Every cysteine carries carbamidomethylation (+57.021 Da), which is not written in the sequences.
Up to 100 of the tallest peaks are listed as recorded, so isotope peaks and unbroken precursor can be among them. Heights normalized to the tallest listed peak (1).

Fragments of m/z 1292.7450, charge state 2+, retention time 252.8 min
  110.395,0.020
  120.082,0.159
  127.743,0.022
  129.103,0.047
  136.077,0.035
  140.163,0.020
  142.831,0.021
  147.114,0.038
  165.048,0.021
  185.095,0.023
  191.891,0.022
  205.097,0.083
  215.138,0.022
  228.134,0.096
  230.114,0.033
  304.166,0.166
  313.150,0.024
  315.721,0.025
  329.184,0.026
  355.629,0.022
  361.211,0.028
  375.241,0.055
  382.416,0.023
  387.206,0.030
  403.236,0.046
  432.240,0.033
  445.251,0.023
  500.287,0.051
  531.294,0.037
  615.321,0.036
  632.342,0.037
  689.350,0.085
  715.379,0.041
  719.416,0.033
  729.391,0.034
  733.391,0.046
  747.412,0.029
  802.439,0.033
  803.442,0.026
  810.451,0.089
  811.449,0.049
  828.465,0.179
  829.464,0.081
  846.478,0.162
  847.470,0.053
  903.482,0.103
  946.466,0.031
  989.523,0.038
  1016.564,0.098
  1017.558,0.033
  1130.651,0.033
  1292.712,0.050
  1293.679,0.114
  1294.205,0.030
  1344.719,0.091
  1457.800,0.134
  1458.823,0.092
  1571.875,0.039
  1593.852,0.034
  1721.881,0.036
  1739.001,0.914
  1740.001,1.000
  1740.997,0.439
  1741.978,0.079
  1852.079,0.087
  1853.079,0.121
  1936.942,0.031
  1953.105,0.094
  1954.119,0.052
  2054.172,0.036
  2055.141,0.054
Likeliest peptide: FGVVQTTLPAILNTLLTLQEAVDK [0.99]
Formula: C118H198N28O36; Source protein: Nucleoporin NDC1 (NDC1, Q9BTX1); Observed mass: 2583.475 Da; Residues whose order the peaks leave open: F1-G2, P9-I11, N13-L15, Q19-E20, V22-D23
Labelled peaks: y1 147.11, y3 361.21, y4 432.24, y6 689.35, y7 802.44, y8 903.48, y9 1016.56, y12 1344.72, y13 1457.80, y16 1739.00, y17 1852.08, y18 1953.11, y19 2054.17, b2 205.10, b3 304.17, b4 403.24, b5 531.29, b6 632.34, b7 733.39, b8 846.48, y1-H2O 129.10, b6-NH3 615.32, b7-H2O 715.38, b8-H2O 828.47, a4 375.24, internal TL 215.14, internal VQ 228.13, internal QT 230.11, internal VQT 329.18, imm F 120.08, y7 13C 803.44, b8-H2O 13C 829.46, y16 13C 1740.00, y16 13C2 1741.00, y17 13C 1853.08, y18 13C 1954.12

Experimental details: This one is from Homo sapiens. Sample details: material: cell line; clinical group: cervical cancer; strain: ME180C13. The protein sample was treated with trypsin for digestion. Fragmentation technique: HCD.